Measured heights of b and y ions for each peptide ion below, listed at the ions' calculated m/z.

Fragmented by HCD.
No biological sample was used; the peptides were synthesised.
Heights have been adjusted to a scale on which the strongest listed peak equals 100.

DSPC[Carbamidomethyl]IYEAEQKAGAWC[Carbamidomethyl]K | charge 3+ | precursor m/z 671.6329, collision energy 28
147.113 20 y1
203.066 24 b2
307.143 12 y2
474.740 8 y8++
493.223 8 y3
574.779 20 y10++
621.281 20 y5
639.301 24 y11++
692.318 32 y6
720.832 92 y12++
777.375 56 y13++
820.413 12 y7
857.390 48 y14++
905.916 100 y15++
948.472 8 y8
1077.515 4 y9

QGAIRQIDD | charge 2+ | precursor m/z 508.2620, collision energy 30
134.045 49 y1
186.087 21 b2
249.072 100 y2
257.124 22 b3
263.658 3 b5++
327.688 7 b6++
362.156 4 y3
384.230 3 b7++
415.722 3 y7++
441.743 33 b8++
526.310 29 b5
646.315 64 y5
654.368 13 b6
759.400 39 y6
767.452 17 b7
830.437 46 y7
882.479 4 b8
887.458 54 y8

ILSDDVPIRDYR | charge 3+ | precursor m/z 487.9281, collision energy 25
227.175 10 b2
338.182 21 y2
410.227 1 y6++
459.761 8 y7++
517.275 5 y8++
574.788 4 y9++
609.310 1 y4
618.304 100 y10++
674.846 29 y11++

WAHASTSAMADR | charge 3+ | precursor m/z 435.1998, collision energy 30
175.119 58 y1
246.615 8 y4++
277.130 1 b5++
290.146 13 y2
361.183 100 y3
395.183 13 b3
466.220 13 b4
492.223 99 y4
553.252 8 b5
563.261 39 y5
650.293 16 y6
654.299 6 b6
741.331 7 b7
751.340 3 y7
812.369 8 b8
909.409 2 y9

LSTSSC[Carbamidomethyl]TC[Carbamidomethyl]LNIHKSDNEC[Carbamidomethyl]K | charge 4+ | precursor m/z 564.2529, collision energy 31
147.113 49 y1
201.123 41 b2
307.143 37 y2
509.225 35 y8++
540.249 15 y13+++
550.229 19 y4
565.767 11 y9++
593.592 21 y14+++
622.788 42 y10++
651.613 15 y16+++
679.330 74 y11++
685.296 25 y17+++
752.288 25 y6
759.345 81 y12++
809.869 100 y13++
880.383 27 y7
889.885 55 y14++
933.401 68 y15++
976.917 40 y16++
1017.442 19 y8
1357.653 9 y11

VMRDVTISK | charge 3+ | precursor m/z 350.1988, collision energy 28
147.113 36 y1
224.642 1 y4++
231.116 2 b2
234.145 75 y2
251.626 13 b4++
347.229 20 y3
387.217 2 b3
409.740 14 y7++
448.277 14 y4
475.260 100 y8++
502.244 37 b4
547.345 2 y5
601.313 13 b5
662.372 3 y6
702.360 8 b6

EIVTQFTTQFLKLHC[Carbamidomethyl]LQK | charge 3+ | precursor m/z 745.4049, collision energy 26
147.113 9 y1
243.134 33 b2
342.202 9 b3
463.766 4 y7++
548.286 4 y4
657.871 4 y10++
685.345 7 y5
708.395 7 y11++
718.377 4 b6
758.919 30 y12++
798.429 6 y6
832.453 76 y13++
896.482 41 y14++
947.006 100 y15++
996.540 81 y16++
1186.677 4 y9
1314.735 4 y10
1436.778 2 b12
1791.957 4 y14

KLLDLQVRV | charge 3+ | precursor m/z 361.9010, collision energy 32
118.086 4 y1
242.186 12 b2
274.187 74 y2
355.270 24 b3
356.224 2 b6++
373.256 100 y3
470.297 72 b4
501.314 57 y4
583.381 13 b5
614.398 3 y5

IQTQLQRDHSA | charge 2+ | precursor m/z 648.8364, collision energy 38
177.087 11 y2
242.150 65 b2
314.146 17 y3
343.198 17 b3
429.173 5 y4
471.256 8 b4
477.741 4 y8++
528.265 6 y9++
585.274 47 y5
592.294 15 y10++
713.333 30 y6
826.417 40 y7
868.500 5 b7
954.475 27 y8
983.527 13 b8
1055.523 100 y9
1183.581 10 y10

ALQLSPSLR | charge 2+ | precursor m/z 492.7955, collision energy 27
175.119 5 y1
185.128 39 b2
236.648 19 y4++
280.164 13 y5++
288.203 2 y2
313.187 60 b3
375.235 5 y3
400.735 20 y7++
426.271 8 b4
457.277 5 y8++
472.288 68 y4
513.303 5 b5
559.320 100 y5
672.404 96 y6
800.462 51 y7

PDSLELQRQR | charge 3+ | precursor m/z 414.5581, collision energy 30
175.119 8 y1
213.087 5 b2
300.119 2 b3
303.178 2 y2
350.714 8 y5++
415.236 5 y6++
471.778 6 y7++
515.294 59 y8++
572.807 100 y9++

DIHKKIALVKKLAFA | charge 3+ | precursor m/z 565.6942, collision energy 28
229.118 18 b2
237.123 64 y2
366.177 55 b3
368.229 27 b6++
388.755 18 y7++
403.748 36 b7++
445.297 36 y8++
460.290 91 b8++
480.816 27 y9++
494.272 18 b4
509.824 82 b9++
537.358 18 y10++
549.340 18 y5
573.872 9 b10++
601.405 45 y11++
622.367 9 b5
637.919 18 b11++
665.453 100 y12++
677.434 64 y6
694.461 27 b12++
729.980 82 b13++
733.982 91 y13++
735.451 9 b6
776.503 45 y7
803.514 18 b14++
806.488 9 b7
889.587 18 y8
919.572 9 b8

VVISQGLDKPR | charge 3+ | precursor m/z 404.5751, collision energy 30
175.119 33 y1
199.144 34 b2
272.172 24 y2
343.203 12 y6++
400.267 41 y3
407.233 23 y7++
450.749 100 y8++
507.291 61 y9++
515.294 24 y4
556.825 14 y10++
628.378 11 y5
685.399 72 y6
813.458 23 y7
900.490 55 y8

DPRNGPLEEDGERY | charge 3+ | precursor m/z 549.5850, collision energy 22
182.081 13 y1
213.087 2 b2
270.630 3 b5++
319.156 49 b6++
320.140 7 y5++
338.182 12 y2
369.188 4 b3
375.698 80 b7++
384.662 13 y6++
440.220 100 b8++
449.183 20 y7++
467.225 7 y3
483.231 6 b4
504.741 64 b9++
524.246 56 y4
540.253 20 b5
554.251 11 y9++
562.254 32 b10++
582.762 4 y10++
590.765 4 b11++
639.273 81 y5
639.784 3 y11++
717.834 3 y12++
750.389 31 b7
768.316 82 y6
879.432 14 b8
897.358 43 y7
1008.474 2 b9
1010.443 6 y8